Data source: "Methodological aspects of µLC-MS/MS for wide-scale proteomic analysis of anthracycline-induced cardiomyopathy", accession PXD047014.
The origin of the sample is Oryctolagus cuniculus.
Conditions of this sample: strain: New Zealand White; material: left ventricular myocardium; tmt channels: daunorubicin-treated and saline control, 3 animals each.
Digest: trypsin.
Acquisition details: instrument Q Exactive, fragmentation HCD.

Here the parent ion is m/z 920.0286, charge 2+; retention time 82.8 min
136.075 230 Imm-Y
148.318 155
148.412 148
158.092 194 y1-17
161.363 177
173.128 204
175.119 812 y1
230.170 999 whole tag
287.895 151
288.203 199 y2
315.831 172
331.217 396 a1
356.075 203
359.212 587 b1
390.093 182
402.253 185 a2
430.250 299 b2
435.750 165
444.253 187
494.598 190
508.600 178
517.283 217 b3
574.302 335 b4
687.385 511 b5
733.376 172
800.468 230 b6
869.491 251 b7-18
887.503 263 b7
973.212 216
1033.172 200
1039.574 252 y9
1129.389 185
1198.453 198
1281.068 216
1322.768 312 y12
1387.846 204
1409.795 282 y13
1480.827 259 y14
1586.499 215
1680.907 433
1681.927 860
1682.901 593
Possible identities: {"[TMT6plex]-EASGLLSLSSTLYLR": "high, 99%"}
Modified residues: a TMT 6/10/11-plex tag on the N-terminus
Formula: C79[13C]4H140N19[15N]O26
Share of listed intensity explained: 55%
Organism: Oryctolagus cuniculus
Observed mass: 1838.043 Da
Residues whose order the peaks leave open: L8-Y13